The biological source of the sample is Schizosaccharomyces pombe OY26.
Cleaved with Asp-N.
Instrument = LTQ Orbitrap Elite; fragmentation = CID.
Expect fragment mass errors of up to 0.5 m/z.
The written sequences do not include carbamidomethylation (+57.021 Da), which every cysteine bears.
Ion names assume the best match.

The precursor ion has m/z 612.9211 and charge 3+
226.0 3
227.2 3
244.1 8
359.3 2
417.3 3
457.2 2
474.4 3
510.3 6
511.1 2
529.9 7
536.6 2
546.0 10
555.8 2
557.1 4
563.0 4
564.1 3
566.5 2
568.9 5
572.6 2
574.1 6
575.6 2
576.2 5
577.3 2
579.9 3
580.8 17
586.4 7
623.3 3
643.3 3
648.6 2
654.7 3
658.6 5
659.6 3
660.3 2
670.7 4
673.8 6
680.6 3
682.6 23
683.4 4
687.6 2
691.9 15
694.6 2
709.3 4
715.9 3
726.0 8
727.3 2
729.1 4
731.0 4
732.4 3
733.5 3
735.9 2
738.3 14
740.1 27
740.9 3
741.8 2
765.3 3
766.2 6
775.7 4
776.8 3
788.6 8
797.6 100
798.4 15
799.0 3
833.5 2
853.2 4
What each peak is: {"y13++": 797.6, "y12++": 740.1, "y11++": 682.6, "y9++": 546.0, "y13-H2O++": 788.6, "b2": 244.1, "y6": 732.4, "b5": 660.3, "y7": 833.5}
Candidate: DQDDWSAWTHM(+15.99)KAET 99%
Calculated mass: 1835.7421 Da
Error: -0.3 ppm
Bond coverage: 7 of 14
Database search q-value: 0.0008
Protein match: Enolase 1-1 (eno101, P40370)
Residues: 299-313
Taxon: Schizosaccharomyces pombe
Residues whose order the peaks leave open: D1-Q2, A7-W8, H10-T15